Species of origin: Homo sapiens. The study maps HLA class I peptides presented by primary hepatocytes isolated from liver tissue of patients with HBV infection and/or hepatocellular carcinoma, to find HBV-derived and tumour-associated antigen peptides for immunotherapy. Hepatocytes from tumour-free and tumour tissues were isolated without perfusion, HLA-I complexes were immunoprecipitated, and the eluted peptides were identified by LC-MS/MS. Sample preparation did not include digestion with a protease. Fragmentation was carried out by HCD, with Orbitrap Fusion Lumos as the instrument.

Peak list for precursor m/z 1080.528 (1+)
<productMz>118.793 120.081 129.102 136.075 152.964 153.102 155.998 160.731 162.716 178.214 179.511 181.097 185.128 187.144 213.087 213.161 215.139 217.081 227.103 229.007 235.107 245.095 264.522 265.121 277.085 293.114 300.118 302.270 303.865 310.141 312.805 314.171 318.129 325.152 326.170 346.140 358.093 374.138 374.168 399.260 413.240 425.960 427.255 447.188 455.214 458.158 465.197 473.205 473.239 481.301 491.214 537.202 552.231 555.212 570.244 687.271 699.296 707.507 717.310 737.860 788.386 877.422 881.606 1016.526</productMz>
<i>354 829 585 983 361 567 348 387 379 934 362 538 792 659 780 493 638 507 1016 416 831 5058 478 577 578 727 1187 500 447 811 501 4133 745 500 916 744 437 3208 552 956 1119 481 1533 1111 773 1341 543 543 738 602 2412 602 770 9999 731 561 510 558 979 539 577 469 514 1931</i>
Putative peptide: LAELVPM[+15.9949]EY (prob. 0.99)
Chemical formula: C49H77N9O16S; Share of listed intensity explained: 46%; Protein match: BCL2/adenovirus E1B 19 kDa protein-interacting protein 2 (BNIP2, Q12982); Organism: Homo sapiens; Precursor neutral mass: 1079.521 Da; Stretches of unproven order: L1-A2, M7-Y9
Matched peaks: 555.21: y4; 314.17: b3; 374.14: int. PM[+15.9949]E; 491.21: y4-CH4SO; 1016.53: precursor-CH4SO; 427.26: b4; 458.16: y3; 413.24: int. AELV; 136.08: immonium Y; 399.26: a4; 185.13: b2; 293.11: y2-H2O; 537.20: y4-H2O; 473.21: int. VPM[+15.9949]E